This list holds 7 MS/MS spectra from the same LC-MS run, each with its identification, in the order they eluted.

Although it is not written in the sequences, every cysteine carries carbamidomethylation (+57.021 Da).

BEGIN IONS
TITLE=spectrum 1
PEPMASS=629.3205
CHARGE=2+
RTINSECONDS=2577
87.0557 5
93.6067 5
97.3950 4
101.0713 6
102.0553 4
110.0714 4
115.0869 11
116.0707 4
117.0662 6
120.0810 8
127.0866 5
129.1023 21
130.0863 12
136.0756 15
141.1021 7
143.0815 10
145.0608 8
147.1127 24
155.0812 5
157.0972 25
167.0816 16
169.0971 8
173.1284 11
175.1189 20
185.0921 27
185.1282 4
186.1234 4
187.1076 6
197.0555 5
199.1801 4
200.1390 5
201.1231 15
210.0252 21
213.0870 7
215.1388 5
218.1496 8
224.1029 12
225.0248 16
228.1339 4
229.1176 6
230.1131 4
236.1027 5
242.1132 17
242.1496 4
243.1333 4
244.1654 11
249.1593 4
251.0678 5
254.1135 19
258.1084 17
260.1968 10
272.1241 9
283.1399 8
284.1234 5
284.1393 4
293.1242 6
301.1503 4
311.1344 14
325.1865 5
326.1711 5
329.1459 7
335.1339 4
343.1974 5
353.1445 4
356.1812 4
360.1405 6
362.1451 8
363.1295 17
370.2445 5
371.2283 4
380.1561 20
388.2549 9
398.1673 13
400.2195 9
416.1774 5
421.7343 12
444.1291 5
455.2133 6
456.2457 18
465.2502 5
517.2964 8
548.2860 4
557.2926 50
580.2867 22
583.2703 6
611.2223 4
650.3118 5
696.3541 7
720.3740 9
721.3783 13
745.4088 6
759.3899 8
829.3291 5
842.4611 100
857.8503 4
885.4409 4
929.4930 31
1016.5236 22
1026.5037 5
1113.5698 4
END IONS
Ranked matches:
1. SGPSSPDLEQLK [secure]
Mods: none
Explained peaks:
101.0713	immonium Q
102.0553	immonium E
117.0662	a_2+
129.1023	y_1-H2O+
130.0863	y_1-NH3+
145.0608	b_2+
147.1127	y_1+
224.1029	b_3-H2O+
242.1132	b_3+
254.1135	int PSS-H2O
260.1968	y_2+
272.1241	int PSS
301.1503	a_4+
311.1344	b_4-H2O+
326.1711	int PDL
329.1459	b_4+
370.2445	y_3-H2O+
371.2283	y_3-NH3+
388.2549	y_3+
398.1673	b_5-H2O+
416.1774	b_5+
421.7343	y_7++
455.2133	int PDLE
456.2457	y_8-H2O++
465.2502	y_8++
517.2964	y_4+
548.2860	y_10-H2O++
557.2926	y_10++
583.2703	int PDLEQ
696.3541	int PDLEQL
745.4088	y_6+
842.4611	y_7+
929.4930	y_8+
1016.5236	y_9+
1113.5698	y_10+

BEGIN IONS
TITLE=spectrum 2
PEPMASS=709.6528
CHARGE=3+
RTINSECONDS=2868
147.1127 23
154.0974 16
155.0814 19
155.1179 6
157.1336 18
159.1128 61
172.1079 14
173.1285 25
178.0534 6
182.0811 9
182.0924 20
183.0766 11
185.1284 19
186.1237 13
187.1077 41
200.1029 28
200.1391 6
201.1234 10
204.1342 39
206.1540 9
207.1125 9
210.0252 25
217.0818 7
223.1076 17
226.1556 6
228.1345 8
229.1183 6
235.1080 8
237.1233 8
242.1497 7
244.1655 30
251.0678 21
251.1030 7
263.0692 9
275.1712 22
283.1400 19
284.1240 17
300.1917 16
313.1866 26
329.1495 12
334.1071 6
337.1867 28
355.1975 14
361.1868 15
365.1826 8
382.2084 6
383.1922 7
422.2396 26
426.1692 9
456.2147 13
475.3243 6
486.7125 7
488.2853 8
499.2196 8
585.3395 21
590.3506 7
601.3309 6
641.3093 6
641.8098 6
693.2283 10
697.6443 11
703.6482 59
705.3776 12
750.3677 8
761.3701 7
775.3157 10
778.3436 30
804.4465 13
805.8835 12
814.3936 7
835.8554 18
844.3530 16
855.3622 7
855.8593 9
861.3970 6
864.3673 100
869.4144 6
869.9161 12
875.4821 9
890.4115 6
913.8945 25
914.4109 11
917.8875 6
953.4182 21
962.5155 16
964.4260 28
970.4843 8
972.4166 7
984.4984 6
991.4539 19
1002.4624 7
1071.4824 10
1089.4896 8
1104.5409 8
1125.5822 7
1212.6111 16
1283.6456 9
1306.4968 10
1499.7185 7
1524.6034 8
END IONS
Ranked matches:
1. QATVGDCNTARPGMMDFAGK [secure]
Mods: only the fixed ones
Explained peaks:
147.1127	y_1+
155.0814	int PG
172.1079	a_2+
173.1285	int TV-CO
182.0924	b_2-H2O+
183.0766	b_2-NH3+
186.1237	y_2-H2O+
187.1077	y_2-NH3+
200.1029	b_2+
201.1234	int TV
204.1342	y_2+
275.1712	y_3+
283.1400	b_3-H2O+
284.1240	b_3-NH3+
382.2084	b_4-H2O+
383.1922	b_4-NH3+
422.2396	y_4+
641.3093	y_12++
641.8098	y_12++ isotope
703.6482	p-H2O+++
778.3436	y_14++
835.8554	y_15++
844.3530	b_16-H2O++
855.3622	y_16-H2O++
855.8593	y_16-NH3++
864.3673	y_16++
913.8945	y_17++
917.8875	b_17-H2O++
953.4182	y_9+
964.4260	y_18++

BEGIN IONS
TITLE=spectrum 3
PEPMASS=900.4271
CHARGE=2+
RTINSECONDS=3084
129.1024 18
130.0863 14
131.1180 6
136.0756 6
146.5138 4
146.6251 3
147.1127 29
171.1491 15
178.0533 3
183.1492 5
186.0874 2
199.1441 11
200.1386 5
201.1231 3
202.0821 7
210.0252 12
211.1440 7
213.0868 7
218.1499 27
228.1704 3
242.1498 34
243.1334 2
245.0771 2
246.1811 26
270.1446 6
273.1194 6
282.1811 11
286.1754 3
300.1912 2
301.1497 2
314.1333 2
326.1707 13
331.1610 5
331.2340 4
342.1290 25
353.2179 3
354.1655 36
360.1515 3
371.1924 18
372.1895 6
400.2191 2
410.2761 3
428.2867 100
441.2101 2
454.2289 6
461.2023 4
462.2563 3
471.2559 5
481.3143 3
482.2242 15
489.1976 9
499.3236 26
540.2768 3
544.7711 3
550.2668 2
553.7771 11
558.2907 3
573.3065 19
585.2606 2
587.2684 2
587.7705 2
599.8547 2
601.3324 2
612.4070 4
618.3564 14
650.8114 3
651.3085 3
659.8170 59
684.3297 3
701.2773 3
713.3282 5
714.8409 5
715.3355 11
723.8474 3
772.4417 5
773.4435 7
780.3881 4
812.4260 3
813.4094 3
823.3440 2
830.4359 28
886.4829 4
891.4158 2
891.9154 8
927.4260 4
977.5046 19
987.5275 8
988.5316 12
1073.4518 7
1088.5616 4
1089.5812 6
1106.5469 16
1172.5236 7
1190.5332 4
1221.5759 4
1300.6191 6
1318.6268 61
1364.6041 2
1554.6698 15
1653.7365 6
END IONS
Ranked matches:
1. [Gln->pyro-Glu]-QELQPDEFPDRSEVK [secure]
Mods: cyclisation to pyroglutamate on the N-terminus
Explained peaks:
129.1024	y_1-H2O+
130.0863	y_1-NH3+
147.1127	y_1+
213.0868	a_2+
228.1704	y_2-H2O+
242.1498	int LQ
243.1334	int EL
245.0771	int DE
246.1811	y_2+
326.1707	a_3+
342.1290	int PDE
354.1655	b_3+
371.1924	int ELQ
454.2289	a_4+
462.2563	y_4+
482.2242	b_4+
489.1976	int PDEF
544.7711	y_9-H2O++
553.7771	y_9++
585.2606	int PDRSE
601.3324	y_5-NH3+
618.3564	y_5+
650.8114	y_11-H2O++
651.3085	y_11-NH3++
659.8170	y_11++
684.3297	int PDRSEV
701.2773	int PDEFPD
714.8409	y_12-H2O++
715.3355	y_12-NH3++
723.8474	y_12++
780.3881	y_13++
812.4260	y_7-H2O+
813.4094	y_7-NH3+
823.3440	b_7+
830.4359	y_7+
891.4158	p-H2O++
891.9154	p-NH3++
977.5046	y_8+
1106.5469	y_9+
1221.5759	y_10+
1300.6191	y_11-H2O+
1318.6268	y_11+
1554.6698	b_13+
1653.7365	b_14+

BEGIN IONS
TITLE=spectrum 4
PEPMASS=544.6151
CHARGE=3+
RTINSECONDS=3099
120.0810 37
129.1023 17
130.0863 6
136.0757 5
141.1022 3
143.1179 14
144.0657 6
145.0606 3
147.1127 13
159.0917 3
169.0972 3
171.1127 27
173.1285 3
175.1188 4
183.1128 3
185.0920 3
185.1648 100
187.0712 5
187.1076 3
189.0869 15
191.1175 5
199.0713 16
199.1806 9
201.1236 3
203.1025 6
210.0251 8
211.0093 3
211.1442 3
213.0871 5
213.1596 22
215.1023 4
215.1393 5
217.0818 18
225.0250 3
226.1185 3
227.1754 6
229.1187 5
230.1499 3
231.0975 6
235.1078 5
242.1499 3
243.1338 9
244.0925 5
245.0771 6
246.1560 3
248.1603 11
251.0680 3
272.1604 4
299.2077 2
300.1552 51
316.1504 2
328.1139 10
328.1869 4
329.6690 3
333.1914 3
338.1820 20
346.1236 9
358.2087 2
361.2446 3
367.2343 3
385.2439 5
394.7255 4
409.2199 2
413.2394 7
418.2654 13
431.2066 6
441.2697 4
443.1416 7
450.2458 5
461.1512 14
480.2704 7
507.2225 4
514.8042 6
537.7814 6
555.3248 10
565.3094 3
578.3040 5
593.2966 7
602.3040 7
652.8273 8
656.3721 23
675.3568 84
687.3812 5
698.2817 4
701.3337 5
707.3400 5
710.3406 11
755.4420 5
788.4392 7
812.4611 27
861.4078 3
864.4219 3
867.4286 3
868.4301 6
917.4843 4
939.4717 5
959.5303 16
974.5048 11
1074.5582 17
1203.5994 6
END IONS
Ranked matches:
1. LVDTEDFGVTHGLTK [secure]
Mods: none
Explained peaks:
120.0810	immonium F
129.1023	y_1-H2O+
130.0863	y_1-NH3+
147.1127	y_1+
185.1648	a_2+
201.1236	y_4-NH3++
213.1596	b_2+
230.1499	y_2-H2O+
248.1603	y_2+
272.1604	int GLT
316.1504	int VDT
328.1139	int DTE-H2O
328.1869	b_3+
338.1820	int VTH
346.1236	int DTE
361.2446	y_3+
409.2199	int THGL
418.2654	y_4+
461.1512	int DTED
480.2704	y_9++
537.7814	y_10++
555.3248	y_5+
593.2966	y_11-H2O++
602.3040	y_11++
652.8273	y_12++
656.3721	y_6+
701.3337	y_13-H2O++
710.3406	y_13++
755.4420	y_7+
812.4611	y_8+
959.5303	y_9+
1074.5582	y_10+
1203.5994	y_11+

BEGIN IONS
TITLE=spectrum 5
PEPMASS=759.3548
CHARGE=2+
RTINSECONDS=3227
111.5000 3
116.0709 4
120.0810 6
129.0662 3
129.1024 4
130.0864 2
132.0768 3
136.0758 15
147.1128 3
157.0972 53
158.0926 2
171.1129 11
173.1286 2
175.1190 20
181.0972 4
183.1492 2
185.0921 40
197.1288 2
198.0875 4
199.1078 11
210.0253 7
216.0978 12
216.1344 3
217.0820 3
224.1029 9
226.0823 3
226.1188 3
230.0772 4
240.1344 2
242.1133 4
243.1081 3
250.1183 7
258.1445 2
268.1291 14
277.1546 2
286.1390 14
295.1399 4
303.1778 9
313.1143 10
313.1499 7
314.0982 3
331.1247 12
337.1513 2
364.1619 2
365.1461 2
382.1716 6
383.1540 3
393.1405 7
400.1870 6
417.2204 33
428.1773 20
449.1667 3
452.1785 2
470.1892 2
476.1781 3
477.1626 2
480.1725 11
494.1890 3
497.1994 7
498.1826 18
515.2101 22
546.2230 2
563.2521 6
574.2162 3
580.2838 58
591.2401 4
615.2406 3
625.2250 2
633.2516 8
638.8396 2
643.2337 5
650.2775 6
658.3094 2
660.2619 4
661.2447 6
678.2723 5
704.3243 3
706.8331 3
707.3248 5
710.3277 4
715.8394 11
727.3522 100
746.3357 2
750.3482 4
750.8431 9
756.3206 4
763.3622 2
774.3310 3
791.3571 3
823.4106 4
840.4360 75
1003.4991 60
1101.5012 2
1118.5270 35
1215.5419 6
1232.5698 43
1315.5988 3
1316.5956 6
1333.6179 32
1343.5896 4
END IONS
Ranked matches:
1. SPTNDYLFYNQR [secure]
Mods: none
Explained peaks:
120.0810	immonium F
136.0758	immonium Y
157.0972	a_2+
158.0926	y_1-NH3+
171.1129	int PT-CO
175.1190	y_1+
181.0972	int PT-H2O
185.0921	b_2+
198.0875	int TN-H2O
199.1078	int PT
216.0978	int TN
230.0772	int ND
243.1081	int NQ
258.1445	a_3+
268.1291	b_3-H2O+
277.1546	int YL
286.1390	b_3+
295.1399	int PTN-H2O
303.1778	y_2+
313.1143	int TND-H2O
313.1499	int PTN
331.1247	int TND
382.1716	b_4-H2O+
383.1540	b_4-NH3+
393.1405	int NDY
400.1870	b_4+
417.2204	y_3+
428.1773	int PTND
494.1890	int TNDY
497.1994	b_5-H2O+
498.1826	b_5-NH3+
515.2101	b_5+
563.2521	y_4-NH3+
580.2838	y_4+
591.2401	int PTNDY
650.2775	a_6+
658.3094	y_10-H2O++
660.2619	b_6-H2O+
661.2447	b_6-NH3+
678.2723	b_6+
704.3243	int PTNDYL
706.8331	y_11-H2O++
707.3248	y_11-NH3++
710.3277	y_5-NH3+
715.8394	y_11++
727.3522	y_5+
750.3482	p-H2O++
750.8431	p-NH3++
763.3622	a_7+
774.3310	b_7-NH3+
791.3571	b_7+
823.4106	y_6-NH3+
840.4360	y_6+
1003.4991	y_7+
1118.5270	y_8+
1215.5419	b_10+
1232.5698	y_9+
1315.5988	y_10-H2O+
1316.5956	y_10-NH3+
1333.6179	y_10+
1343.5896	b_11+

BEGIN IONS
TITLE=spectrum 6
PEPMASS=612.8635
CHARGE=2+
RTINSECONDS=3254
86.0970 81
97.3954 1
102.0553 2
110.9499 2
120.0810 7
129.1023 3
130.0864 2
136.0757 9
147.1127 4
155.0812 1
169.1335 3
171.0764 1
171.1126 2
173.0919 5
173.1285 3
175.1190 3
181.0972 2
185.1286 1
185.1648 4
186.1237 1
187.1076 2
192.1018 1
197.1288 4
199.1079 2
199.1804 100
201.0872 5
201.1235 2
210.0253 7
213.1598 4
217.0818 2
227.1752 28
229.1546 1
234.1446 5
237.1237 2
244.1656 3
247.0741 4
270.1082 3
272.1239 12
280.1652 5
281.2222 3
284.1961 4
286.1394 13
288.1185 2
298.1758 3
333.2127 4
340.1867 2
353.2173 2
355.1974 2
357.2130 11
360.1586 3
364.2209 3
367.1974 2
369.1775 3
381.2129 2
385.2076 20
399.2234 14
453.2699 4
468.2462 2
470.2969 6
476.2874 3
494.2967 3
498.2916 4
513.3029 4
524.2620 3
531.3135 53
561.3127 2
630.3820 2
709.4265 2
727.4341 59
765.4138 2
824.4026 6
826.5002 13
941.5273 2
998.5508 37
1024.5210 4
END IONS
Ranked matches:
1. LIGDVPVPTVSK [secure]
Mods: none
Explained peaks:
86.0970	immonium L/I
129.1023	y_1-H2O+
130.0864	y_1-NH3+
147.1127	y_1+
169.1335	int VP-CO
171.1126	int IG
173.1285	int TV-CO
181.0972	int PT-H2O
187.1076	int VS
197.1288	int VP
199.1079	int PT
199.1804	a_2+
201.1235	int TV
227.1752	b_2+
234.1446	y_2+
272.1239	int GDV
280.1652	int VPT-H2O
284.1961	b_3+
286.1394	int IGD
298.1758	int VPT
333.2127	y_3+
364.2209	y_7++
369.1775	int GDVP
381.2129	b_4-H2O+
385.2076	int IGDV
399.2234	b_4+
470.2969	a_5+
494.2967	int PVPTV
498.2916	b_5+
513.3029	y_5-H2O+
531.3135	y_5+
630.3820	y_6+
709.4265	y_7-H2O+
727.4341	y_7+
826.5002	y_8+
941.5273	y_9+
998.5508	y_10+

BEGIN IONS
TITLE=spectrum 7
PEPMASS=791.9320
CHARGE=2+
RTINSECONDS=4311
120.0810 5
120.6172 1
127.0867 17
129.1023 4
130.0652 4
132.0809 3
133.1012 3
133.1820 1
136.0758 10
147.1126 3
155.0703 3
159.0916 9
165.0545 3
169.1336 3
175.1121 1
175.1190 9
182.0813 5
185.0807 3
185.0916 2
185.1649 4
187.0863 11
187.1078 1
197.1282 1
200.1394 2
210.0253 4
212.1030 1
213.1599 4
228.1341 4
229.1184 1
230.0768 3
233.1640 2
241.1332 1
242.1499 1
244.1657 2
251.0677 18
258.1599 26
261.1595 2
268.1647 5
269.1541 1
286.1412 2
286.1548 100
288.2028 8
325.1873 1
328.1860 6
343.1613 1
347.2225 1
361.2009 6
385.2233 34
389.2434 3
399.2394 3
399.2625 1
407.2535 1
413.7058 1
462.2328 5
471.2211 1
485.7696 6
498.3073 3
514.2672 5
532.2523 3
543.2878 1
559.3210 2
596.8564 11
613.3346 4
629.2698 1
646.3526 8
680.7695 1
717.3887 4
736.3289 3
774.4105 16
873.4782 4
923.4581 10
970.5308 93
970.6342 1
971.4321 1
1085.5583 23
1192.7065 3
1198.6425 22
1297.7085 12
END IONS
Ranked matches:
1. VWVLDPVGAGATEIR [secure]
Mods: none
Explained peaks:
159.0916	immonium W
169.1336	int PV-CO
175.1190	y_1+
185.1649	int VL-CO
197.1282	int PV
213.1599	int VL
228.1341	int VGA
229.1184	int LD
258.1599	a_2+
286.1548	b_2+
288.2028	y_2+
325.1873	int PVGA
328.1860	int VLD
385.2233	b_3+
399.2394	y_3-H2O+
485.7696	y_10++
498.3073	b_4+
514.2672	int WVLD
543.2878	y_11++
613.3346	b_5+
646.3526	y_6+
717.3887	y_7+
774.4105	y_8+
873.4782	y_9+
970.5308	y_10+
1085.5583	y_11+
1198.6425	y_12+
1297.7085	y_13+

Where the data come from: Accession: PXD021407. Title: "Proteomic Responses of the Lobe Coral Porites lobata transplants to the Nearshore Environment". The biological material was derived from Porites lobata. Coral host S9 fraction in 6 M urea, centrifuged to remove zooxanthellae; reduced, alkylated, trypsin-digested; nanoLC C18 (5-35% acetonitrile, 90 min) on Q Exactive, top-20 DDA, triplicate injections, QC every 5th injection. Sample conditions: material: coral fragment; extract: host S9 post-mitochondrial protein fraction, tryptic digest. Protease: trypsin. The peptide ions were fragmented by HCD; the mass spectrometer was Q Exactive.